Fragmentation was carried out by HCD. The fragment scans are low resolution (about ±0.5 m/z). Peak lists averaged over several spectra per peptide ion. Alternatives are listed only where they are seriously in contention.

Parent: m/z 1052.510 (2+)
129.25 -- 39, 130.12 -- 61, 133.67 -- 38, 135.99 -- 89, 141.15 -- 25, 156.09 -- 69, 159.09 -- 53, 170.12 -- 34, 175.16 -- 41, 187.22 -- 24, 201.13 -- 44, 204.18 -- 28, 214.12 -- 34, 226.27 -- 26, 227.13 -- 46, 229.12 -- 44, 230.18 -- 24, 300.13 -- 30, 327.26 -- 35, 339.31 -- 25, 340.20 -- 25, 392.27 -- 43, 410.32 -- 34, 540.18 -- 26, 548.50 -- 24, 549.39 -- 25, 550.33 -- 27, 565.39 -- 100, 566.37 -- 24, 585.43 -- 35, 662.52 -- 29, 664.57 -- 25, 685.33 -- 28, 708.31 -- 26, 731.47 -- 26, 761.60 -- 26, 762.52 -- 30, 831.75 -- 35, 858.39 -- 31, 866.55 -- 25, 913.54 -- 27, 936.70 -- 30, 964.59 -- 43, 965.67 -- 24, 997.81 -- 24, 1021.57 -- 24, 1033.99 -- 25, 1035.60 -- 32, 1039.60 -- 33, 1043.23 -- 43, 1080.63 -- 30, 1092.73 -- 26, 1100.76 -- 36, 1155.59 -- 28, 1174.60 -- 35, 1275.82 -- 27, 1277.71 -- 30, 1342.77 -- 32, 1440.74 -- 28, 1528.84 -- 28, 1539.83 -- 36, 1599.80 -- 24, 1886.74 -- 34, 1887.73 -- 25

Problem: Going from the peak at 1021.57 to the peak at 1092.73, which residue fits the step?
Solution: The gap amounts to 71.16; the matching residue is alanine (A) at residue mass 71.04.

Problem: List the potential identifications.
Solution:
#1 DLYLAGESYAGHYVPQLAH, 99%

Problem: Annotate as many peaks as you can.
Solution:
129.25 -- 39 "unknown", 130.12 -- 61 "unknown", 133.67 -- 38 "unknown", 135.99 -- 89 "immonium Y", 141.15 -- 25 "unknown", 156.09 -- 69 "y_1", 159.09 -- 53 "unknown", 170.12 -- 34 "unknown", 175.16 -- 41 "unknown", 187.22 -- 24 "unknown", 201.13 -- 44 "a_2", 204.18 -- 28 "unknown", 214.12 -- 34 "unknown", 226.27 -- 26 "unknown", 227.13 -- 46 "y_2", 229.12 -- 44 "b_2", 230.18 -- 24 "unknown", 300.13 -- 30 "unknown", 327.26 -- 35 "unknown", 339.31 -- 25 "unknown", 340.20 -- 25 "unknown", 392.27 -- 43 "b_3", 410.32 -- 34 "unknown", 540.18 -- 26 "unknown", 548.50 -- 24 "a_5 or y_5-NH3", 549.39 -- 25 "unknown", 550.33 -- 27 "unknown", 565.39 -- 100 "y_5", 566.37 -- 24 "y_5+i", 585.43 -- 35 "unknown", 662.52 -- 29 "unknown", 664.57 -- 25 "y_6", 685.33 -- 28 "unknown", 708.31 -- 26 "unknown", 731.47 -- 26 "unknown", 761.60 -- 26 "b_14-H2O^2", 762.52 -- 30 "b_7", 831.75 -- 35 "unknown", 858.39 -- 31 "unknown", 866.55 -- 25 "unknown", 913.54 -- 27 "unknown", 936.70 -- 30 "unknown", 964.59 -- 43 "y_8", 965.67 -- 24 "y_8+i", 997.81 -- 24 "unknown", 1021.57 -- 24 "y_9", 1033.99 -- 25 "unknown", 1035.60 -- 32 "unknown", 1039.60 -- 33 "unknown", 1043.23 -- 43 "prec-H2O^2", 1080.63 -- 30 "unknown", 1092.73 -- 26 "y_10", 1100.76 -- 36 "unknown", 1155.59 -- 28 "unknown", 1174.60 -- 35 "unknown", 1275.82 -- 27 "unknown", 1277.71 -- 30 "b_12", 1342.77 -- 32 "y_12", 1440.74 -- 28 "b_13", 1528.84 -- 28 "y_14", 1539.83 -- 36 "b_14", 1599.80 -- 24 "y_15", 1886.74 -- 34 "unknown", 1887.73 -- 25 "unknown"

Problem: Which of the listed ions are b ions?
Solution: b2, b3, b7, b12, b13 and b14.

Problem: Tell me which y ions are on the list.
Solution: y1, y2, y5, y6, y8, y9, y10, y12, y14 and y15.

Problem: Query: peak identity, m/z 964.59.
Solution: m/z: 964.59 | Ion: y_8 | Description: the last 8 residues (HYVPQLAH), charge 1+